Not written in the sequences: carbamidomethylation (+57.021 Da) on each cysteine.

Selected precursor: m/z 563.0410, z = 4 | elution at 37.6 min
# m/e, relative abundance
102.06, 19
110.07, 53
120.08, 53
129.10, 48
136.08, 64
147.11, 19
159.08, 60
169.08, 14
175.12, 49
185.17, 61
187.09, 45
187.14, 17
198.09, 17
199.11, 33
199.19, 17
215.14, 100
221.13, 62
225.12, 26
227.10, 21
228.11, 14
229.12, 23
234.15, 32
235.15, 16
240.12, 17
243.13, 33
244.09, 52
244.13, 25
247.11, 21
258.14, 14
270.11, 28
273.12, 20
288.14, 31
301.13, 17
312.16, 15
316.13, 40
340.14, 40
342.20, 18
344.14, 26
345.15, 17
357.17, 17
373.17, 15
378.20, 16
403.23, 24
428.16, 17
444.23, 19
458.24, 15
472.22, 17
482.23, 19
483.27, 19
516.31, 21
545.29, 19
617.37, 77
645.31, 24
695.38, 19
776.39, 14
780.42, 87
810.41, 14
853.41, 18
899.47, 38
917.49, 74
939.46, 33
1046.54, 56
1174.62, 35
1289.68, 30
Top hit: VIELDQYVDKEHYTLIDR, very high
Molecular formula: C101H157N25O33 | Theoretical neutral mass: 2248.1376 Da | Error: -1.2 ppm | From protein: Ectonucleotide pyrophosphatase/phosphodiesterase family member 5 (ENPP5, G1T4E0) | Location: 249-266
Peaks accounted for: 175.12 (y1), 403.23 (y3), 516.31 (y4), 617.37 (y5), 780.42 (y6), 917.49 (y7), 1046.54 (y8), 1174.62 (y9), 776.39 (y12^2+), 342.20 (b3), 273.12 (y2-17), 899.47 (y7-18), 185.17 (a2), 373.17 (internal-DKE), 378.20 (internal-YTL), 110.07 (imm H), 136.08 (imm Y)

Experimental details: Biological source: Oryctolagus cuniculus. The study asks whether 18 generations of selection for daily weight gain in a paternal rabbit line changed semen traits, the seminal plasma and sperm proteome, and fertility, by comparing two groups re-derived from vitrified embryos. These runs form a spectral library: a pool of seminal plasma from both groups, split into gel slices and run in data-dependent mode to support later SWATH quantification. Experimental condition: strain: paternal line R; material: seminal plasma; extract: 1D SDS-PAGE gel slices, in-gel trypsin digest. The proteins underwent trypsin digestion. Instrument: TripleTOF 5600.